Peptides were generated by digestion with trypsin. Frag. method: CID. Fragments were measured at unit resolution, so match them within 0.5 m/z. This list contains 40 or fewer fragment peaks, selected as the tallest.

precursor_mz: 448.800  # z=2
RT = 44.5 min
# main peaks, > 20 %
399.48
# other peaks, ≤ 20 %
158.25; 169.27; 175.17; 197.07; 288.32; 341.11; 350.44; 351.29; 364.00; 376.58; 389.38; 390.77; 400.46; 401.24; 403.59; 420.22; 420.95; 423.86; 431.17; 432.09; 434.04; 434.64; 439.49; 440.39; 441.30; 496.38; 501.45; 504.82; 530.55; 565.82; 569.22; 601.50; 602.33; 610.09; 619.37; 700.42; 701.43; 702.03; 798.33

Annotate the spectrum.
y1 +R	175.17
y2 +I	288.32
y5 +TVL	601.50
y6 +V	700.42
y7 2+ +P	399.48
b2 +VP	197.07
b5 +VTV	496.38
a2	169.27
y5 isotope	602.33

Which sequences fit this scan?
VPVTVLIR
Certainty: 0.99

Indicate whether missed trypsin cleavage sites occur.
None present.

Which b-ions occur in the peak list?
b2 and b5.

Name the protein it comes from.
DNA-directed RNA polymerase subunit beta (rpoB, A0A1M5ZRY5, Butyrivibrio fibrisolvens), residues 194 to 201; the same sequence is also encoded elsewhere (other genes: 1).

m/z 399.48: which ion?
At m/z 399.48: y7 2+, corresponding to the last 7 residues (PVTVLIR), charge 2+.